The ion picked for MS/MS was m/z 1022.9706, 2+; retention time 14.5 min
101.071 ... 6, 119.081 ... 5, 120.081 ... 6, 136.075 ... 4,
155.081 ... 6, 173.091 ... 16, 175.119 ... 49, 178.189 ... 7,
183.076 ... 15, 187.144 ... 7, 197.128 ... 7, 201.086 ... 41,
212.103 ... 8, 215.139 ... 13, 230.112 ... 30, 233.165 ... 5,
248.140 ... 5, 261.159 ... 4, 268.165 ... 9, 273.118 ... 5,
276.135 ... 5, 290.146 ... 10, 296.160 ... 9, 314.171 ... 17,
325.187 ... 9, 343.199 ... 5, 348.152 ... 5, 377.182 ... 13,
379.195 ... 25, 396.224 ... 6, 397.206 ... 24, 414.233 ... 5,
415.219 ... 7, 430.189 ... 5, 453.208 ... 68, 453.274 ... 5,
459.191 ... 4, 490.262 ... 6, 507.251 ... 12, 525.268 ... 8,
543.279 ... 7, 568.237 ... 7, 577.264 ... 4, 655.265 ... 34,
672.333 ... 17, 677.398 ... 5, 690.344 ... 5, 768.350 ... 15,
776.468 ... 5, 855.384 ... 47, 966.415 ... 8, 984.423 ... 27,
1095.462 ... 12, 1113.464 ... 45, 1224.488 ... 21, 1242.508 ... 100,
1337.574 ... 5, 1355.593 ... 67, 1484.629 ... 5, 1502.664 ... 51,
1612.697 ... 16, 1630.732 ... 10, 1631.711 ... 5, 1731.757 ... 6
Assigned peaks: {"1242.508": "y10", "453.208": "y3", "1355.593": "y11", "1502.664": "y12", "175.119": "y1", "855.384": "y7", "1113.464": "y9", "201.086": "b2", "655.265": "y5", "230.112": "internal TQ", "984.423": "y8", "397.206": "b4-H2O", "1224.488": "y10-H2O", "672.333": "b6-H2O", "314.171": "b3", "1612.697": "y13-H2O", "173.091": "a2", "183.076": "b2-H2O", "768.350": "y6", "377.182": "internal TQF", "215.139": "internal LT", "1095.462": "y9-H2O", "290.146": "y2", "1630.732": "y13", "325.187": "internal LTQ-H2O", "296.160": "b3-H2O", "525.268": "b5-H2O", "966.415": "y8-H2O", "212.103": "internal TQ-H2O", "568.237": "y4", "197.128": "internal LT-H2O", "187.144": "internal LT-CO", "543.279": "b5", "415.219": "b4", "120.081": "imm. F", "1731.757": "y14", "101.071": "imm. Q", "490.262": "internal LTQF", "276.135": "internal QF", "1337.574": "y11-H2O", "343.199": "internal LTQ", "248.140": "internal QF-CO", "414.233": "internal ALTQ", "690.344": "b6", "273.118": "y2-NH3", "233.165": "internal FI-CO", "136.075": "imm. Y", "261.159": "internal FI"}
Sequence: EALTQFIEEESLSDYDR - 99%
Cleavages seen: 15 of 16
Precursor neutral mass: 2043.927 Da
Stretches of unproven order: E1-A2

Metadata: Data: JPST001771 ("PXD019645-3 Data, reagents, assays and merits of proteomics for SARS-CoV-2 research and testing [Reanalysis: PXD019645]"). Sample details: material: cells. Enzyme: trypsin. Instrument: Orbitrap Fusion Lumos.